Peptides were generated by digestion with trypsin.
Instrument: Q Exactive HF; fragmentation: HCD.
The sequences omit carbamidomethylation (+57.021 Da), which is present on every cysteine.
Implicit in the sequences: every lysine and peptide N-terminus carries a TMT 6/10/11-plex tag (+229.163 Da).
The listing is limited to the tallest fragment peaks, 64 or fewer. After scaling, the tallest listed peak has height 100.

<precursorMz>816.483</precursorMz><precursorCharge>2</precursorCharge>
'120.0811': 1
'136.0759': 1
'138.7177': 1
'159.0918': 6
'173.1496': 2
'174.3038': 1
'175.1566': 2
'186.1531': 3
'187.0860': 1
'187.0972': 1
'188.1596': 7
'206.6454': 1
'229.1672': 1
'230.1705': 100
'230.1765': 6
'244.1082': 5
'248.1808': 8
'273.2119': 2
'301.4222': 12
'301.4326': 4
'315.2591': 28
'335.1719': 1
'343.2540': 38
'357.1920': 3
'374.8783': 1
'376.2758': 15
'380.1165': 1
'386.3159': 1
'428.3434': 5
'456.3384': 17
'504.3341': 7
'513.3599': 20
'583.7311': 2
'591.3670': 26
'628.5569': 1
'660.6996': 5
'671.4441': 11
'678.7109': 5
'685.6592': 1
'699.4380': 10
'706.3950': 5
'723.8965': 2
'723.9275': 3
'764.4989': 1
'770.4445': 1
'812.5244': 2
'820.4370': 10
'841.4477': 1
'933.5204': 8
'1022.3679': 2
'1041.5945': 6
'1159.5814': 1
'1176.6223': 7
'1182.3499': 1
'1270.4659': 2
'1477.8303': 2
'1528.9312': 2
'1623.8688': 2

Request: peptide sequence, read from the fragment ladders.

The precursor at m/z 816.483, charge 2+, has a neutral mass of 1630.951 Da.

y series from the C-terminal end, starting value H2O + H+ (19.018):
y1 376.2758: +357.2580 = K(+229.16)
y2 504.3341: +128.0583 = Q
y3 591.3670: +87.0329 = S
y4 706.3950: +115.0280 = D
y5 820.4370: +114.0420 = N
y6 933.5204: +113.0834 = L/I
y8 1176.6223: +243.1019 = a gap, perhaps D + Q, or E + N, or G + W
Spacing between the final y ion and MH+: 455.34 = possibly L/I + L/I, after taking off the terminal +229.16

b series, N-terminal residue first, counted from a proton (1.007):
b1 343.2540: +342.2467 = L/I with the terminal +229.16
b2 456.3384: +113.0844 = L/I
b3 513.3599: +57.0215 = G
b4 699.4380: +186.0781 = W
b5 812.5244: +113.0864 = L/I
b7 1041.5945: +229.0701 = a gap, perhaps D + N
Last b -> MH+ - H2O (whole peptide): 572.35 = an unresolved gap

The match is the peptide LIGWLNDSQK. Its calculated mass is 1630.945 Da. Telling L from I takes more than these masses.

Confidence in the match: 0.99
Explained peaks: 159.0918 Imm-W, 230.1705 intact tag, 244.1082 internal GW, 315.2591 a1, 343.2540 b1, 357.1920 internal IGW, 376.2758 y1, 428.3434 a2, 456.3384 b2, 504.3341 y2, 513.3599 b3, 591.3670 y3, 671.4441 a4, 699.4380 b4, 706.3950 y4, 812.5244 b5, 820.4370 y5, 933.5204 y6, 1041.5945 b7, 1176.6223 y8